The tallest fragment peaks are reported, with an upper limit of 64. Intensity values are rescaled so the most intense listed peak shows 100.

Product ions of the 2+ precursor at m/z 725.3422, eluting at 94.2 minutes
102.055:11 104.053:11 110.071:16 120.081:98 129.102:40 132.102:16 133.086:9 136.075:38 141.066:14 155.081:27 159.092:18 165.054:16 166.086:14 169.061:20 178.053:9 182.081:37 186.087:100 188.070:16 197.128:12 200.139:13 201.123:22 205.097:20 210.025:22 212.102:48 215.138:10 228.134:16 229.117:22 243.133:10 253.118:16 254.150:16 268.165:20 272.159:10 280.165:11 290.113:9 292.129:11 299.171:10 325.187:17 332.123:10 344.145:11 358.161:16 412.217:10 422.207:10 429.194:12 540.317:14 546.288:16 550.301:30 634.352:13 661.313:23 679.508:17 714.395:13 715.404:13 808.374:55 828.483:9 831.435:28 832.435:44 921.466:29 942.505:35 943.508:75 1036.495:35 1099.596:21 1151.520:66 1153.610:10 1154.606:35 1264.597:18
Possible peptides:
  ANIDDLFDREEL (0.99)
Mods: none; Formula: C62H96N16O24; Theoretical neutral mass: 1448.6783 Da; Precursor error: -5.9 ppm; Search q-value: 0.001; Source protein: Glycogenin-1 (GYG1, P46976); Residues: 109-120; Organism: Homo sapiens; Precursor neutral mass: 1448.670 Da; Stretches of unproven order: A1-N2, L6-F7, R9-E11
Interpreted peaks: 186.087 b2 | 120.081 Imm-F | 1151.520 y9 | 1036.495 y8 | 921.466 y7 | 661.313 y5 | 169.061 b2-NH3 | 1264.597 y10 | 546.288 y4 | 132.102 y1 | 102.055 Imm-E | 344.145 internal-IDD | 299.171 b3 | 243.133 y2-H2O

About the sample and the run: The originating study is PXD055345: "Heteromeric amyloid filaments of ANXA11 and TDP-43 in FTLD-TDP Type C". The sample was sourced from Homo sapiens. Sample conditions: material: prefrontal cortex, sarkosyl-insoluble filament extract; clinical group: FTLD-TDP type C; extract: sarkosyl-insoluble, chymotrypsin digest; fraction: 1. Proteins were digested with chymotrypsin. Fragmentation was carried out by HCD, with Q Exactive Plus as the instrument.